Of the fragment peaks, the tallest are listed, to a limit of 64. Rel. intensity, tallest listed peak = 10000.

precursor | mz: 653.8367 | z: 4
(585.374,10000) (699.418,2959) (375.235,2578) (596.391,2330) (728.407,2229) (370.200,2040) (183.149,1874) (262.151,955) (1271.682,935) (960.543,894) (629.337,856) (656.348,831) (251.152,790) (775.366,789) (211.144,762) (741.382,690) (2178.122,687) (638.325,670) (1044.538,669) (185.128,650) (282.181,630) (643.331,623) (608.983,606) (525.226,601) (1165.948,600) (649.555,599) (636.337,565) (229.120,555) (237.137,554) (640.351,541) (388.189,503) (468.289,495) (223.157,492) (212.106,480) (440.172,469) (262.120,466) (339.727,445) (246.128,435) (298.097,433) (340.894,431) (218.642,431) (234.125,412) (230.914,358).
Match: KKGWEVVESDLYAM[Oxidation]NFNPIISR
Est. probability: 0.90
Modified residues: oxidation on M14
Mass error: +2.8 ppm
Bonds covered: 8 of 21
Observed mass: 2611.318 Da
Residues whose order the peaks leave open: K1-E5, V7-L11, Y12-M14, N15-F16, P18-I19, S21-R22
Annotation: 585.374 [y5]; 699.418 [y6]; 375.235 [y3]; 728.407 [b6]; 183.149 [int. PI-CO]; 262.151 [y2]; 1271.682 [b11]; 960.543 [y8]; 629.337 [b5]; 211.144 [int. PI]; 636.337 [b11++]; 229.120 [int. EV]; 262.120 [int. NF]; 234.125 [int. NF-CO]

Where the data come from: The sample was taken from Homo sapiens. Sample details: material: cultured colon cancer cells; method: Q Exactive LC-MS/MS. Digestion protease: trypsin. MS/MS fragmentation: HCD.